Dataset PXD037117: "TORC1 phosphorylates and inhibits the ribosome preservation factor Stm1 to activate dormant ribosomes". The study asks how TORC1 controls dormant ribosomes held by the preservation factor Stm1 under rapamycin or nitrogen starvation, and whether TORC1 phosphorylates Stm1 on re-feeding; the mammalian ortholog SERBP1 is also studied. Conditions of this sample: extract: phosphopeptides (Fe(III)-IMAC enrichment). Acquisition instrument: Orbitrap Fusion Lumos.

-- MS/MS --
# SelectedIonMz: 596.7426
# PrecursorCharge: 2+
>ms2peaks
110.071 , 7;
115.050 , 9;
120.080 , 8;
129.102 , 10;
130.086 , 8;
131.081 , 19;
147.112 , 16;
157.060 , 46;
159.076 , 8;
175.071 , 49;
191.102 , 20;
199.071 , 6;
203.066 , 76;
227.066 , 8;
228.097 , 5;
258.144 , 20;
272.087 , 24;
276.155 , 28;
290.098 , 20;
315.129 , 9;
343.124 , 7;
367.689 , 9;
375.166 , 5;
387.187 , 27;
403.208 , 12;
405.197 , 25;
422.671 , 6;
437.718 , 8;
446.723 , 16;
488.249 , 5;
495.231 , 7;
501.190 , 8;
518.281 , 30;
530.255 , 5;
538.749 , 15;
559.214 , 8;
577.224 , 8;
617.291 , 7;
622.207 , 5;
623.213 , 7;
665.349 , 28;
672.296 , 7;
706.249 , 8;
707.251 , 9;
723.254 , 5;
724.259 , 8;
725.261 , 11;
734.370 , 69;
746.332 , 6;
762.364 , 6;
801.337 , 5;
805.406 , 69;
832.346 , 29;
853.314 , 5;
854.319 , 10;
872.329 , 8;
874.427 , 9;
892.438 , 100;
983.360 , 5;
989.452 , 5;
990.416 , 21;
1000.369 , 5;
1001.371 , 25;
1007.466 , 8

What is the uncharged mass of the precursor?
Take the m/z, subtract 1.00728, multiply what remains by 2, and you get 1191.471 Da.

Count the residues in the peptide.
Peptide length = 10 residues.

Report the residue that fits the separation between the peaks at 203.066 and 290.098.
The observed gap, 87.032, agrees with the residue mass of serine (S), 87.032.

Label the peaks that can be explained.
892.438 = y(8)-98 | 203.066 = b(2) | 734.370 = y(6)-98 | 805.406 = y(7)-98 | 175.071 = a(2) | 518.281 = y(4) | 832.346 = y(6) | 276.155 = y(2) | 665.349 = y(5) | 387.187 = y(3)-18 | 405.197 = y(3) | 272.087 = b(3)-18 | 990.416 = y(8) | 258.144 = y(2)-18 | 290.098 = b(3) | 131.081 = internal-SA-28 | 147.112 = y(1) | 446.723 = y(8)-98^2+ | 403.208 = y(7)-98^2+ | 129.102 = y(1)-18 | 367.689 = y(6)-98^2+ | 130.086 = y(1)-17 | 120.080 = F immonium | 1007.466 = y(9)-98 | 159.076 = internal-SA | 577.224 = b(6)-98 | 343.124 = b(4)-18

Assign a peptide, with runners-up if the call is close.
SDSAS(+79.97)FLEEK
Confidence: 99%

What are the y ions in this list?
y1, y2, y3, y4, y5, y6 and y8.

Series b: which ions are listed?
b2 and b3.

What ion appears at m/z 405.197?
m/z 405.197 is labelled y(3), which refers to the last 3 residues (EEK), charge 1+.